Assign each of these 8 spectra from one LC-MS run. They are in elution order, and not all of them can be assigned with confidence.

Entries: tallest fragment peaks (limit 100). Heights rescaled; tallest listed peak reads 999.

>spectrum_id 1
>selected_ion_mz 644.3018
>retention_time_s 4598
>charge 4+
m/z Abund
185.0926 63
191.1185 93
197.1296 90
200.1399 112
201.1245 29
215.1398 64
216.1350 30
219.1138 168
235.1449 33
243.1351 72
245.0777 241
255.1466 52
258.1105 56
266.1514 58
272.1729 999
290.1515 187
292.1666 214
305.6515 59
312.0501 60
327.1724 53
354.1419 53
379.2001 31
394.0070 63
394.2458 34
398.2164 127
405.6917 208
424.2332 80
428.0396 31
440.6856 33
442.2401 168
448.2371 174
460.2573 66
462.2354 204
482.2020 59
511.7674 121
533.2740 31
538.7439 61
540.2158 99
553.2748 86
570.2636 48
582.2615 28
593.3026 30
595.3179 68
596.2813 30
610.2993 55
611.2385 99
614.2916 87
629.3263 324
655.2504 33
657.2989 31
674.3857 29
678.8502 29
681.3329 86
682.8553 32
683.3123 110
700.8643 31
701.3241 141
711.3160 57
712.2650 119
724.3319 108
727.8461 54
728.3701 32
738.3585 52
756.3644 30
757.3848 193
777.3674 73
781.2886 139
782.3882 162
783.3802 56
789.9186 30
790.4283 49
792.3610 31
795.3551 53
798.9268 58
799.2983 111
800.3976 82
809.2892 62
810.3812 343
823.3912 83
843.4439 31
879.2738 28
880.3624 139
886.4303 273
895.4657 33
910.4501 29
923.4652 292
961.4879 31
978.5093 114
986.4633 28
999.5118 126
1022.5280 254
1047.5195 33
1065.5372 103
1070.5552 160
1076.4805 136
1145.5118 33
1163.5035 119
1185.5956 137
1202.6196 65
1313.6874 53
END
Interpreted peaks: y2 +PR at 272.17, y4 +TS[+79.9663] at 540.22, y5 +D at 655.25, y6 +G at 712.27, y7 +S[+79.9663] at 879.27, y21³⁺ at 792.36, b2 +AK at 200.14, b5 +TDH at 553.27, b5³⁺ at 185.09, b6 +G at 610.30, b6²⁺ at 305.65, b7 +A at 681.33, b8 +E at 810.38, b8²⁺ at 405.69, b9 +I at 923.47, b9²⁺ at 462.24, b10 +V at 1022.53, b10²⁺ at 511.77, b11 +Y at 1185.60, b11²⁺ at 593.30, b12 +K at 1313.69, b13²⁺ +S at 700.86, b15²⁺ +PV at 798.93, y2-NH3 at 255.15, y4-H3PO4 at 442.24, y6-H3PO4 at 614.29, y7-H3PO4 at 781.29, y8-H3PO4 at 880.36, y8-H3PO4²⁺ at 440.69, y10-H3PO4 at 1076.48, y10-H3PO4²⁺ at 538.74, y11-H3PO4 at 1163.50, y11-H3PO4²⁺ at 582.26, y13-H3PO4²⁺ at 727.85, y14-H3PO4²⁺ at 777.37, b15-H2O²⁺ at 789.92, a9 at 895.47, int(PV) at 197.13, int(EI-CO) at 215.14, int(KS) at 216.14, int(EI) at 243.14, int(GAE) at 258.11, int(YK) at 292.17, int(TDH) at 354.14, int(YKS) at 379.20
Sequence: AKTDHGAEIVYKSPVVS[+79.9663]GDTS[+79.9663]PR
ID confidence: 0.80
Other candidates: AKTDHGAEIVYKS[+79.9663]PVVSGDTS[+79.9663]PR (0.05)
Too few site-determining ions to place the modification firmly.

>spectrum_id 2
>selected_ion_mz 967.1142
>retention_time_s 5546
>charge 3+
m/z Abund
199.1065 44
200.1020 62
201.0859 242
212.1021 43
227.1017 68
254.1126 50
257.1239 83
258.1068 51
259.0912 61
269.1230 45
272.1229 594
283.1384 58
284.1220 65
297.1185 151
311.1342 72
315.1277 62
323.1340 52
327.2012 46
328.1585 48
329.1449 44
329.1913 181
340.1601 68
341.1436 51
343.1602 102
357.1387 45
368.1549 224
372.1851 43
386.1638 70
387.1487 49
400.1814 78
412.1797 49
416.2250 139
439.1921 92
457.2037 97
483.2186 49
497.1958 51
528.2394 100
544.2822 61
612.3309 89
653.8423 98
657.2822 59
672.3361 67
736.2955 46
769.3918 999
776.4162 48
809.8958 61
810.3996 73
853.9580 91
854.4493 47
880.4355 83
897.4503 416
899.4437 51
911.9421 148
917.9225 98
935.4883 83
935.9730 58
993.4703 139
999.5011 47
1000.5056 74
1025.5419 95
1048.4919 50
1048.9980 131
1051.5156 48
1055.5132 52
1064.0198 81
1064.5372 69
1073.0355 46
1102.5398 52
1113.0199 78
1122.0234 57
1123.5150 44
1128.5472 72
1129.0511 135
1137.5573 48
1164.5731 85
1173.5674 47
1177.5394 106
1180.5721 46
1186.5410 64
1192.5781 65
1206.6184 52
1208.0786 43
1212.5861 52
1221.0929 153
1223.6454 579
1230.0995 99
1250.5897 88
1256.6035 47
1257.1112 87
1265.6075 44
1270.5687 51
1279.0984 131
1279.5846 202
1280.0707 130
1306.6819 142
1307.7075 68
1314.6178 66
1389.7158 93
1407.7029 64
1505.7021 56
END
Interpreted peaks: y3 +PGR at 329.19, y4 +S at 416.23, y5 +Q at 544.28, y7 +GA at 672.34, y8 +P at 769.39, y9 +Q at 897.45, y10 +K at 1025.54, y12 +PT at 1223.65, y12²⁺ at 612.33, y14 +TT[+79.9663] at 1505.70, y15²⁺ +L at 809.90, y17²⁺ +GF at 911.94, y18²⁺ +Y at 993.47, y20²⁺ +EQ at 1122.02, y21²⁺ +E at 1186.54, y23²⁺ +GA at 1250.59, y24²⁺ +G at 1279.10, y25²⁺ +A at 1314.62, b3 +AAE at 272.12, b4 +A at 343.16, b5 +G at 400.18, b6 +G at 457.20, b7 +A at 528.24, b8 +E at 657.28, y4-NH3²⁺ at 200.10, y7-NH3²⁺ at 328.16, y9-NH3 at 880.44, y12-NH3 at 1206.62, y13-H3PO4 at 1306.68, y13-H3PO4²⁺ at 653.84, y19-H2O²⁺ at 1048.49, y19-NH3²⁺ at 1049.00, y20-H3PO4²⁺ at 1073.04, y20-H2O²⁺ at 1113.02, y21-H3PO4²⁺ at 1137.56, y21-H2O²⁺ at 1177.54, y24-H3PO4²⁺ at 1230.10, y24-NH3²⁺ at 1270.57, y25-H3PO4²⁺ at 1265.61, b3-H2O at 254.11, b6-H2O at 439.19, a5 at 372.19, int(PT) at 199.11, int(AE) at 201.09, int(GAQ) at 257.12, int(EQ) at 258.11, int(EE) at 259.09, int(QPG) at 283.14, int(EAGG) at 315.13, int(PTK) at 327.20, int(AEAG) at 329.14, int(EEQ) at 387.15, y15²⁺+i at 810.40
Sequence: AAEAGGAEEQYGFLTT[+79.9663]PTKQPGAQSPGR
ID confidence: 0.98
Mass error: +0.8 ppm

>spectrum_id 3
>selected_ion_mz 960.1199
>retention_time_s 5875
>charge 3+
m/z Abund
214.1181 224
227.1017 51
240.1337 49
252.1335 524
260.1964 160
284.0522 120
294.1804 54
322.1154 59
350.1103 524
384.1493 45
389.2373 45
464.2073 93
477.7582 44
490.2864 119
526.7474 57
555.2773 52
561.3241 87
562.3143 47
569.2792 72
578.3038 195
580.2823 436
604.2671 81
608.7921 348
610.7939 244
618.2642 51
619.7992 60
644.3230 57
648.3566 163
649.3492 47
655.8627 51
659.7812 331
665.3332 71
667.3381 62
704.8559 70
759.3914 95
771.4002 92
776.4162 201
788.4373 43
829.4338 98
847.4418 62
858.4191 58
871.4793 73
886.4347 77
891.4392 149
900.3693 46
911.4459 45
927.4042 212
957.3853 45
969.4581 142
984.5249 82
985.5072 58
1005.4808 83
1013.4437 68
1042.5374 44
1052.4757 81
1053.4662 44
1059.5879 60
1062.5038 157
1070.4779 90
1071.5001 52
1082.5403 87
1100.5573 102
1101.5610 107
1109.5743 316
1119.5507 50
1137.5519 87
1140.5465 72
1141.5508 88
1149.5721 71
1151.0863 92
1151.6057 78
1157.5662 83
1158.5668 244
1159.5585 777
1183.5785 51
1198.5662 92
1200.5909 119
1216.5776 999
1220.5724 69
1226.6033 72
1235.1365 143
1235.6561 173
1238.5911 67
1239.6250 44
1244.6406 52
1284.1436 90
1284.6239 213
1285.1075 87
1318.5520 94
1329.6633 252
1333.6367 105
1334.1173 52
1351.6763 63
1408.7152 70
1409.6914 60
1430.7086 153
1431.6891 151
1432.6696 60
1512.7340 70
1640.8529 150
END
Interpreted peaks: y2 +IK at 260.20, y3 +E at 389.24, y4 +T at 490.29, y5 +A at 561.32, y6 +S at 648.36, y7 +Q at 776.42, y8 +D at 891.44, y9 +N at 1005.48, y10 +G at 1062.50, y11 +P at 1159.56, y11²⁺ at 580.28, y12 +G at 1216.58, y12²⁺ at 608.79, y13 +I at 1329.66, y13²⁺ at 665.33, y14 +T at 1430.71, y16 +PL at 1640.85, y22²⁺ at 1158.57, b2 +NV at 214.12, b10 at 1071.50, y7-NH3 at 759.39, y11-H2O at 1141.55, y12-H2O at 1198.57, y22-H3PO4²⁺ at 1109.57, int(PAT[+79.9663]) at 350.11, int(PGND) at 384.15
Sequence: NVPAT[+79.9663]PPRTGS[+79.9663]PLTIGPGNDQSATEIK
ID confidence: 0.98
Mass error: +2.4 ppm

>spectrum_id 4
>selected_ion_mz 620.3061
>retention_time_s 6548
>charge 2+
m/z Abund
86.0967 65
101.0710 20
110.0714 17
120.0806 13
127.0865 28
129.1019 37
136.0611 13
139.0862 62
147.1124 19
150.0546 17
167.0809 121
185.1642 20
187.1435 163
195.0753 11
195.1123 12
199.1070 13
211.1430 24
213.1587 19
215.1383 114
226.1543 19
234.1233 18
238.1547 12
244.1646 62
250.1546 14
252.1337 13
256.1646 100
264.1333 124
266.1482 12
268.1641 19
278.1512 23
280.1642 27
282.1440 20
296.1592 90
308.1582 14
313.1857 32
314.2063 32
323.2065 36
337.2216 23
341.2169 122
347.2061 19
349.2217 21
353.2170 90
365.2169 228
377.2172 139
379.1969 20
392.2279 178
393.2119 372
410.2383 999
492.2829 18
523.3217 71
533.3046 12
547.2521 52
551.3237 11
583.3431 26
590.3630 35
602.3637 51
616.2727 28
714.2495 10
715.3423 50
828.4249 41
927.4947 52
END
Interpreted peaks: y1 +K at 147.11, y2 +M at 278.15, y5 +PGD at 547.25, y6 +S[+79.9663] at 714.25, b2 +TL at 215.14, b3 +V at 314.21, y1-H2O at 129.10, y6-H3PO4 at 616.27, y7-H3PO4 at 715.34, y8-H3PO4 at 828.42, y9-H3PO4 at 927.49, a2 at 187.14, immonium L/I at 86.10
Sequence: TLVLVS[+79.9663]PGDMK
ID confidence: 0.99
Mass error: -0.4 ppm

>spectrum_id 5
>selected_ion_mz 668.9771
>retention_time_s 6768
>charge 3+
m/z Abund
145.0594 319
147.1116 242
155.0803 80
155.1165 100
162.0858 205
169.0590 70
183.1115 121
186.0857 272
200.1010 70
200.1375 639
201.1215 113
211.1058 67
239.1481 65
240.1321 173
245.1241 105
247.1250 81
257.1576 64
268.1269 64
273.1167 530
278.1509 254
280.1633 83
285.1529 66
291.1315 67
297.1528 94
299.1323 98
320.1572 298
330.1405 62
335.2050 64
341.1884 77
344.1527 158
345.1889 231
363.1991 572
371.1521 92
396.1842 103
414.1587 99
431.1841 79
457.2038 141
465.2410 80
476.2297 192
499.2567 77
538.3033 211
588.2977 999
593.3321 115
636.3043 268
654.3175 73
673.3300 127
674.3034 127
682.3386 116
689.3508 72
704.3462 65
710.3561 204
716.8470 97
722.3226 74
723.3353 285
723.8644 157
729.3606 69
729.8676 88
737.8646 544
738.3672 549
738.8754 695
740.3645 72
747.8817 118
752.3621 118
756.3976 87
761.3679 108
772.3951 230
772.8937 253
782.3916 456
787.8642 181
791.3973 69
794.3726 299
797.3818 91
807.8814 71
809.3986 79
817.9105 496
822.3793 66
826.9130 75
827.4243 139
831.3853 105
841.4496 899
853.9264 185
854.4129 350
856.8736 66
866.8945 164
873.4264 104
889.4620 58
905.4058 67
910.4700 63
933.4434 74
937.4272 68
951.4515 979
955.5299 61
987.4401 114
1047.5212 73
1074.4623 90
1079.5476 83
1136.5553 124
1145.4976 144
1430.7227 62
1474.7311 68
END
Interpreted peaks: y2 +DL at 247.13, y5 +PPF at 588.30, y7 +PR at 841.45, y13²⁺ at 787.86, y14²⁺ +S at 831.39, y15²⁺ +A at 866.89, b2 +SG at 145.06, b3 +Q at 273.12, b4 +A at 344.15, b5 +S at 431.18, y8-H3PO4 at 910.47, y10-H3PO4 at 1136.56, y13-H3PO4²⁺ at 738.88, y14-H3PO4²⁺ at 782.39, y14-H2O²⁺ at 822.38, y15-H3PO4²⁺ at 817.91, b5-NH3 at 414.16, a3 at 245.12, int(PSR) at 341.19, int(PPFD) at 457.20, int(PRPPFD) at 710.36
Sequence: SGQASPSRPES[+79.9663]PRPPFDL
ID confidence: 0.95
Mass error: -0.4 ppm

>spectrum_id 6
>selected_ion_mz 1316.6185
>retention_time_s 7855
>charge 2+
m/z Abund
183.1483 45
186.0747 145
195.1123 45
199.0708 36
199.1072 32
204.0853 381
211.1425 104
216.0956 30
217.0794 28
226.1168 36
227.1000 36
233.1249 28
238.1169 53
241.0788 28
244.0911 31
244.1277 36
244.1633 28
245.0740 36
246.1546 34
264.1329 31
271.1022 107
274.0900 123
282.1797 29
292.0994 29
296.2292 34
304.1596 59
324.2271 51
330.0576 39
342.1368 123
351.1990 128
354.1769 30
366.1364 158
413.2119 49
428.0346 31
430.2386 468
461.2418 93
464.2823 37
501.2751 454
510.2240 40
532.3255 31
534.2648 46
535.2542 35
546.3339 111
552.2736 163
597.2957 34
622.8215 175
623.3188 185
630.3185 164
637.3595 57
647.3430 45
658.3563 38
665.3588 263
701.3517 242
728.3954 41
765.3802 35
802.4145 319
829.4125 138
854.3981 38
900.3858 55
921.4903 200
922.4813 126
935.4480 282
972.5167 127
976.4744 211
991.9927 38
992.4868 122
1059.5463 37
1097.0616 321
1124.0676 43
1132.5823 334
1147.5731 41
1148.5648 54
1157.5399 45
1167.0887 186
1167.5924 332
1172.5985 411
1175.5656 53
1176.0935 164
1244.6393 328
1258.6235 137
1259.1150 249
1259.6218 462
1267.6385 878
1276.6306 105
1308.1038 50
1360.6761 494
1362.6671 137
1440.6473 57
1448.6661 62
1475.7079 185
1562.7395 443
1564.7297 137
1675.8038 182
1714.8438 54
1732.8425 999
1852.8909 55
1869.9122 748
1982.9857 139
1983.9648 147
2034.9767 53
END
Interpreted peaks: y2 +AR at 246.15, y4 +PS at 430.24, y5 +A at 501.28, y6 +E at 630.32, y7 +A at 701.35, y8 +Q at 829.41, y9 +F at 976.47, y11 +PV at 1172.60, y12 +S at 1259.62, y13 +T at 1360.68, y14 +D at 1475.71, y15 +S at 1562.74, y16 +L at 1675.80, y17 +G at 1732.84, y18 +H at 1869.91, y18²⁺ at 935.45, y19 +I at 1982.99, y19²⁺ at 991.99, y21²⁺ +PL at 1097.06, y22²⁺ +A at 1132.58, y23²⁺ +S at 1176.09, b8 at 900.39, b11 +GLS at 1157.54, y4-NH3 at 413.21, y17-H2O at 1714.84, y18-NH3 at 1852.89, y22-NH3²⁺ at 1124.07, y23-H2O²⁺ at 1167.09, y23-NH3²⁺ at 1167.59, b3-H3PO4 at 271.10, b4-H3PO4 at 342.14, b6-H3PO4 at 552.27, b7-H3PO4 at 665.36, b8-H3PO4 at 802.41, b10-H3PO4 at 972.52, b11-H3PO4 at 1059.55, b14-H3PO4 at 1362.67, p-H3PO4²⁺ at 1267.64, p-NH3²⁺ at 1308.10, int(PL-CO) at 183.15, int(DT-H2O) at 199.07, int(PL) at 211.14, int(DT) at 217.08, int(APL) at 282.18, int(PLI) at 324.23
Sequence: S[+79.9663]NSAPLIHGLSDTSPVFQAEAPSAR
ID confidence: 0.85
Other candidates: SNS[+79.9663]APLIHGLSDTSPVFQAEAPSAR (0.15)
Too few site-determining ions to place the modification firmly.
Mass error: -4.0 ppm
From protein: Protein FAM122A (FAM122A, F7F9H1)

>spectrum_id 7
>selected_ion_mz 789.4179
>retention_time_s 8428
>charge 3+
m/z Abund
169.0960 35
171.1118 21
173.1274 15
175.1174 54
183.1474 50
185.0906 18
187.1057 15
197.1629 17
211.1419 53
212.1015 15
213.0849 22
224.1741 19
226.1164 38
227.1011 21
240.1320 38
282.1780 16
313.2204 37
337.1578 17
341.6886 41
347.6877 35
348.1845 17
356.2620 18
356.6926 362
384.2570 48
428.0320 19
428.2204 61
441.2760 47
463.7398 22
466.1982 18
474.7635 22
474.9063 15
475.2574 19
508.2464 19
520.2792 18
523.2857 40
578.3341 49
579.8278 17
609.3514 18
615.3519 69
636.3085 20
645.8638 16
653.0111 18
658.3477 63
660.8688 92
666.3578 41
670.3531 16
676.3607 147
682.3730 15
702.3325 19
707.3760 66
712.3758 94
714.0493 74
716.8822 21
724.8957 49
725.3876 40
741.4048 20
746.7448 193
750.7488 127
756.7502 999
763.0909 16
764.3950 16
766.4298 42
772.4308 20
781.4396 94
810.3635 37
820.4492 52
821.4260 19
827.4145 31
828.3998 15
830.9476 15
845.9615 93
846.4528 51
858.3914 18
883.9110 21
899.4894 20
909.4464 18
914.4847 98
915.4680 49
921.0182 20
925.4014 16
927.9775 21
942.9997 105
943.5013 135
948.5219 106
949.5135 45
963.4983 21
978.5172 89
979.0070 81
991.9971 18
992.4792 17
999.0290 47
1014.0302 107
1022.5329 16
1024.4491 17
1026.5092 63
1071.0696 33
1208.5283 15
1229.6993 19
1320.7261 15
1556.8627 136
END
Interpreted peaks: y1 +R at 175.12, y6 at 810.36, y7 +D at 925.40, y8 +V at 1024.45, y16²⁺ at 963.50, y17²⁺ +G at 992.00, b3 +KLA at 313.22, b4 +A at 384.26, b5 +G at 441.28, b6 +H at 578.33, b7 +E at 707.38, b8 +L at 820.45, b9 +Q at 948.52, b9²⁺ at 474.76, b10²⁺ +P at 523.29, b11²⁺ +L at 579.83, b12 +A at 1229.70, b12²⁺ at 615.35, b15 +IVD at 1556.86, b17²⁺ +QR at 921.02, y4-H3PO4 at 428.22, y6-H3PO4 at 712.38, y6-H3PO4²⁺ at 356.69, y7-H3PO4 at 827.41, y8-H3PO4²⁺ at 463.74, y9-H3PO4²⁺ at 520.28, y12-H3PO4 at 1320.73, y12-H3PO4²⁺ at 660.87, y13-H3PO4²⁺ at 724.90, y14-H3PO4²⁺ at 781.44, y14-H2O²⁺ at 821.43, y15-H3PO4²⁺ at 845.96, y16-H3PO4²⁺ at 914.48, y17-H3PO4²⁺ at 943.00, y18-H3PO4²⁺ at 978.52, y19-H3PO4²⁺ at 1014.03, b2-H2O at 224.17, a4 at 356.26, p-H3PO4³⁺ at 756.75, int(PL-CO) at 183.15, int(PS) at 185.09, int(PL) at 211.14, int(QP) at 226.12, int(PLA) at 282.18, int(AAGH) at 337.16, int(HELQ) at 508.25, int(PLAIVD) at 609.35, y17-H3PO4²⁺+i at 943.50
Sequence: KLAAGHELQPLAIVDQRPSS[+79.9663]R
ID confidence: 0.60
Other candidates: KLAAGHELQPLAIVDQRPS[+79.9663]SR (0.40)
Too few site-determining ions to place the modification firmly.
From protein: Gap junction protein (GJA1, F7C314)

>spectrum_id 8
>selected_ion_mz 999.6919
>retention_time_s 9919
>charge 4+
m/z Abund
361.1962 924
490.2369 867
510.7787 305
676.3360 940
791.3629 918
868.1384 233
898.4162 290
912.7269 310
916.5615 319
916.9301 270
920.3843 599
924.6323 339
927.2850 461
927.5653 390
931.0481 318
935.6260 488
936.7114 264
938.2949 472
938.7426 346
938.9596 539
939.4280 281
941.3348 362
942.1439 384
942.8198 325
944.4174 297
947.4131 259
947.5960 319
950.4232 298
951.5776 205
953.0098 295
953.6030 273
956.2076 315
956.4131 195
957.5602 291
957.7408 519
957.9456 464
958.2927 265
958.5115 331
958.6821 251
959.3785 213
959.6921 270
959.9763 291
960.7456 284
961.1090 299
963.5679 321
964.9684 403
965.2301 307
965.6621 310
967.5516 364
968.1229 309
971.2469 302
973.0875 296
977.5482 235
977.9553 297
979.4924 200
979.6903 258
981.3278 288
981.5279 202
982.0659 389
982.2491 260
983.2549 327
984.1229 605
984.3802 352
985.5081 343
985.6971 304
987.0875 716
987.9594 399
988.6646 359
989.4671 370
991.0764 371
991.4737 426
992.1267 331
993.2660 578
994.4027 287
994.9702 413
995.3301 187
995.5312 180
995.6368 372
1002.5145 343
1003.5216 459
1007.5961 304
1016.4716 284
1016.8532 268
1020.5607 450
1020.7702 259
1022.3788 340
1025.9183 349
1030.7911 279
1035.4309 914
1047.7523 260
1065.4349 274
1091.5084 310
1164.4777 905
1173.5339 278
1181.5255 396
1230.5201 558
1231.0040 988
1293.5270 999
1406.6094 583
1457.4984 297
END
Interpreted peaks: y2 +WR at 361.20, y3 +E at 490.24, y5 +SV at 676.34, y6 +D at 791.36, y8 +DE at 1035.43, y9 +E at 1164.48, y10 +E at 1293.53, y11 +L at 1406.61, b9 at 1020.56, b9²⁺ at 510.78, b20²⁺ at 1181.53, b9-NH3 at 1003.52, b21-NH3²⁺ at 1230.52
Sequence: QRPHSLSITPEAFDS[+79.9663]DEELEDILEEDEDSVEWR
ID confidence: 0.85
Mass error: +2.9 ppm

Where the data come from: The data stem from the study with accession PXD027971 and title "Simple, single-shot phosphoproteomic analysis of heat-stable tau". Species in the dataset: Macaca mulatta and Rattus norvegicus. Conditions of this sample: material: dorsolateral prefrontal cortex; time: 25.3 years of age; age group: aged; extract: heat-stable fraction, TiO2 phosphopeptide enrichment. Digestion of the proteins employed trypsin. MS used: Q Exactive.